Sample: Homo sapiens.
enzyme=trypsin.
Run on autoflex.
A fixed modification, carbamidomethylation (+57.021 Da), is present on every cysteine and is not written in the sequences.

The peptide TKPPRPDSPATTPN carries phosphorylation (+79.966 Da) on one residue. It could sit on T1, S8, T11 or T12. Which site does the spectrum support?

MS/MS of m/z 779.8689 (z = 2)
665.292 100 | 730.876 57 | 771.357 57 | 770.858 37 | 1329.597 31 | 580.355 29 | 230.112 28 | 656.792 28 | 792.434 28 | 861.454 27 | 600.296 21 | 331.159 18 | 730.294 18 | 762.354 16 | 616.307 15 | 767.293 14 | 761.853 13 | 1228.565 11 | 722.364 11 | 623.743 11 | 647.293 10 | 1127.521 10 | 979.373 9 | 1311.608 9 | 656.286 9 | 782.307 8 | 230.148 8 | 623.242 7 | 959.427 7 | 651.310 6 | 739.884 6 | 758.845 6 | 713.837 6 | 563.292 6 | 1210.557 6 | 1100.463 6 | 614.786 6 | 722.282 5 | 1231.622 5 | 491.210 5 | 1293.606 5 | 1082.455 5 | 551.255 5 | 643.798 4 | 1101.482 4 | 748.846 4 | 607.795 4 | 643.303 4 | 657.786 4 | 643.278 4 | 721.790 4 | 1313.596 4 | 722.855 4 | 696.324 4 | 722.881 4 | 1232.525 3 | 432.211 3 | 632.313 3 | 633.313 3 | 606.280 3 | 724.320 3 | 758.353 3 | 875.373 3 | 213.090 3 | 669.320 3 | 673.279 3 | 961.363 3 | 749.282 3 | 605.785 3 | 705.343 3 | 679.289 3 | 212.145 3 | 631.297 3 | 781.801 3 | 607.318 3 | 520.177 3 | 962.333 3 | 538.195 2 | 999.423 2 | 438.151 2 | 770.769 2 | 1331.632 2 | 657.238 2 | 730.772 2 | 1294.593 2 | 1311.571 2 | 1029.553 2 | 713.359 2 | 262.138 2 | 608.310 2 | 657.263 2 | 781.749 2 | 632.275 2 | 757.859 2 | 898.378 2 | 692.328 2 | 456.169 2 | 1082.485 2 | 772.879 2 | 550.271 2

Site assignment: S8 (TKPPRPDS(+79.97)PATTPN). S8, not T11, is consistent with y6 at 600.296, b8 at 959.427 and b10 at 1127.521. It is S8, and not T12, that fits y3 at 331.159, y6 at 600.296 and b11 at 1228.565. Looking at b5 at 580.355, y12²⁺ at 665.292 and b7 at 792.434, the match is with S8, not with T1.

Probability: 99%
Peak identities: 230.11 = y2 | 230.15 = b2 | 331.16 = y3 | 432.21 = y4 | 563.29 = int. PPRPD | 580.36 = b5 | 600.30 = y6 | 605.79 = b11-H2O²⁺ | 614.79 = b11²⁺ | 616.31 = y12-H3PO4²⁺ | 656.29 = y12-H2O²⁺ | 656.79 = b12-NH3²⁺ | 665.29 = y12²⁺ | 669.32 = y7-H3PO4 | 713.84 = b13²⁺ | 730.88 = precursor-H3PO4²⁺ | 749.28 = y7-H2O | 767.29 = y7 | 770.86 = precursor-H2O²⁺ | 771.36 = precursor-NH3²⁺ | 792.43 = b7 | 861.45 = b8-H3PO4 | 959.43 = b8 | 961.36 = y9-H2O | 979.37 = y9 | 1127.52 = b10 | 1210.56 = b11-H2O | 1228.57 = b11 | 1232.53 = y11 | 1311.57 = y12-H2O | 1311.61 = b12-H2O